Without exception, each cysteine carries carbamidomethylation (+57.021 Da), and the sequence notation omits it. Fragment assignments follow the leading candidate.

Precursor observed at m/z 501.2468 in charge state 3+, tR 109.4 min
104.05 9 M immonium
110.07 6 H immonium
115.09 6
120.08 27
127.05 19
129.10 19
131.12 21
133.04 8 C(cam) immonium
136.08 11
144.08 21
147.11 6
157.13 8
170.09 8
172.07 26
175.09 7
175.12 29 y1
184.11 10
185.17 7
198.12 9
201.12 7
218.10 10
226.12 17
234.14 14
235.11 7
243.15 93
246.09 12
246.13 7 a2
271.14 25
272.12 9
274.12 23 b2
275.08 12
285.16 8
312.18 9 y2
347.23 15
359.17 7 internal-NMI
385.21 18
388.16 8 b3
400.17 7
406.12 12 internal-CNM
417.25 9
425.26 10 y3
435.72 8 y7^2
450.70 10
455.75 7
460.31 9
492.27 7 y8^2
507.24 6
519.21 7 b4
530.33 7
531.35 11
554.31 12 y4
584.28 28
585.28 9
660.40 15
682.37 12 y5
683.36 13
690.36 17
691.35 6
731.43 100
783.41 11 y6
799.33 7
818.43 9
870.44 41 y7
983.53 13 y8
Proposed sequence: LCNMISTQELHR
ID confidence: 0.99
Competing matches: -
Mods: only the fixed ones
Molecular formula: C61H104N20O20S2
Monoisotopic mass: 1500.7177 Da
Precursor error: +0.6 ppm
Explained intensity: 25%
Bonds covered: 10 of 11
Measured neutral mass: 1500.719 Da
Residues the ladder does not order: L1-C2
Probably mixed in: RSPEGGVQCILER [z=3] - 417.25 is y3 | 530.33 is y4 | 584.28 is b6 | 690.36 is y5

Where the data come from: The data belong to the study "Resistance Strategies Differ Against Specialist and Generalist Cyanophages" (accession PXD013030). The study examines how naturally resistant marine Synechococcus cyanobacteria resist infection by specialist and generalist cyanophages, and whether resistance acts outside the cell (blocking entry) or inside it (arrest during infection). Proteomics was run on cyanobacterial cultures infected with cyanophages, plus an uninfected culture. Experimental condition: organism: Synechococcus; treatment: cyanophage infection. Digestion: trypsin. Spectra from Q Exactive, fragmentation method HCD.